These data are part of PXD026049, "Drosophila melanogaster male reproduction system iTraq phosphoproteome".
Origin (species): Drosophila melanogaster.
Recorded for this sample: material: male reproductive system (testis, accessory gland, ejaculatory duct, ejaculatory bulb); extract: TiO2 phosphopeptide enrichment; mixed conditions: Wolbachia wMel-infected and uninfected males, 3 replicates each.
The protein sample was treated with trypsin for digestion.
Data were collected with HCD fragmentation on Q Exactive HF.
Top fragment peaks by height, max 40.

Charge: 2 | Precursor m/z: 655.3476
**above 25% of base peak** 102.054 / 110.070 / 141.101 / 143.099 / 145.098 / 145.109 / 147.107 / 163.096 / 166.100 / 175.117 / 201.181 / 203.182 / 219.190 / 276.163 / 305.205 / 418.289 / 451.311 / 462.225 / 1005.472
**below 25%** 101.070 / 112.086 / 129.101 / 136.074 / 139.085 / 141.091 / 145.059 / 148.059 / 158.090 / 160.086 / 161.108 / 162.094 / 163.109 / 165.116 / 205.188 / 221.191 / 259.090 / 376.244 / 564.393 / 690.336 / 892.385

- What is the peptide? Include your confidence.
  [iTRAQ8plex]-LSDLDGETR, near certain

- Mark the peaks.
  Imm-E	102.054
Imm-R-NH3	112.086
y1-NH3	158.090
y1	175.117
y2	276.163
b1	418.289
y4	462.225
y6	690.336
y8	892.385

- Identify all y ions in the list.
  y1, y2, y4, y6 and y8.

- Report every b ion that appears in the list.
  b1.

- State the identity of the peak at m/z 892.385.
  m/z 892.385: y8, the last 8 residues (SDLDGETR), charge 1+.